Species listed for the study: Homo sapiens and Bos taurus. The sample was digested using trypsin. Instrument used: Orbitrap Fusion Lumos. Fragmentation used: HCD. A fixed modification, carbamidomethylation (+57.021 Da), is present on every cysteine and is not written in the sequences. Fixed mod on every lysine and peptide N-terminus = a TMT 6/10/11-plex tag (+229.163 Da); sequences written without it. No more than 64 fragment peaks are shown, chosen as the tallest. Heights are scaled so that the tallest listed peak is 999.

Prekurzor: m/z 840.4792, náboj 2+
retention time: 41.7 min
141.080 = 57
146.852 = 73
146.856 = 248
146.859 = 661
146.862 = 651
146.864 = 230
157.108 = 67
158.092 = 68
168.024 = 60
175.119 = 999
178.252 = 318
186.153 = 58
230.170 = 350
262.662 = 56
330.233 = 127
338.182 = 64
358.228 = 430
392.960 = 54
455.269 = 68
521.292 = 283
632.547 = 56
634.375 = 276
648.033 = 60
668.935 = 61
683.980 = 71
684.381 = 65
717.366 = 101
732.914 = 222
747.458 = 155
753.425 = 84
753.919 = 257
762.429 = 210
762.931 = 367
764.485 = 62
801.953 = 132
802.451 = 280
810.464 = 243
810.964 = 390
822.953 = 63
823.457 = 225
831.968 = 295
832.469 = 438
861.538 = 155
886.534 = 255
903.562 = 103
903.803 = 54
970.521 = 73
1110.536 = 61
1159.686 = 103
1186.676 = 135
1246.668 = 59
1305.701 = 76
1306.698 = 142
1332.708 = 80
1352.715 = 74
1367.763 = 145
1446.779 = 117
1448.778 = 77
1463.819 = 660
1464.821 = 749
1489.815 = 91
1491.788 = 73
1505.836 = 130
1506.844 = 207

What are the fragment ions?
y1 +R (175.119); b1 +Q (358.228); b2 +Y (521.292); b3 +L (634.375); b4 +L (747.458); b5 +R (903.562); b8 +PGE (1186.676); b10 +YR (1505.836); b10(2+) (753.425); y1-H2O (157.108); y1-NH3 (158.092); y10-NH3 (1305.701); b5-NH3 (886.534); b9-NH3 (1332.708); a1 (330.233); prec-NH3(2+) (831.968); intact tag (230.170); prec-NH3(2+) M+1 (832.469); b10 M+1 (1506.844)

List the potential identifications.
- QYLLRPGEYRR: 99%

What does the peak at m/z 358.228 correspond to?
m/z: 358.228 | Ion: b1 | Description: the first residue (Q), charge 1+

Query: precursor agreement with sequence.
The calculated m/z comes out at 840.4808, for an error of -1.9 ppm.

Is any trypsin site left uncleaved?
1, C-terminal to R10.

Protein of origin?
Gamma-crystallin B (CRYGB, P07316, Homo sapiens), residues 144 to 154 (shared; other genes: 3).